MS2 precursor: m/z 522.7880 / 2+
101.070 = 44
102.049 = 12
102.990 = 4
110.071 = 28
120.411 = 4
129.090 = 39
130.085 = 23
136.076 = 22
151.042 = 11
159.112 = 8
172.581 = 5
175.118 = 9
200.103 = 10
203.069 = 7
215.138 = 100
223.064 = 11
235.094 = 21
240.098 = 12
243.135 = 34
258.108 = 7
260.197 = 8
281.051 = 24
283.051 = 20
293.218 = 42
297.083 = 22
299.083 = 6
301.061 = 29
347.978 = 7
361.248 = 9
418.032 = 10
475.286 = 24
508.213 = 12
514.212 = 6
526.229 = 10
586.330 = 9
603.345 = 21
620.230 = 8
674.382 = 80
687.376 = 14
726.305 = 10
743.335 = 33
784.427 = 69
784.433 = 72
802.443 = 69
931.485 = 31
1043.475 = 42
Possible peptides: {"LEQAQNTIK": 0.99}
Modified residues: none; Elemental formula: C44H77N13O16; Error: +0.3 ppm; Explained intensity: 50%; Backbone bonds with an ion: 7 of 8; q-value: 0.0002; Measured neutral mass: 1043.561 Da; Order taken from the database: I8-K9
Peaks accounted for: {"215.14": "a2", "674.38": "y6", "784.43": "y7-H2O", "802.44": "y7", "101.07": "immonium Q", "243.14": "b2", "931.49": "y8", "475.29": "y4", "130.09": "y1-NH3", "603.35": "y5", "240.10": "int EQ-H2O", "200.10": "int QA", "361.25": "y3", "260.20": "y2", "258.11": "int EQ"}

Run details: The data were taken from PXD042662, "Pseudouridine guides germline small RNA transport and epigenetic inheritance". Sample origin: Arabidopsis thaliana. Sample details: extract: anti-GFP immunoprecipitation. enzyme=trypsin. Spectra were acquired on Orbitrap Exploris 480.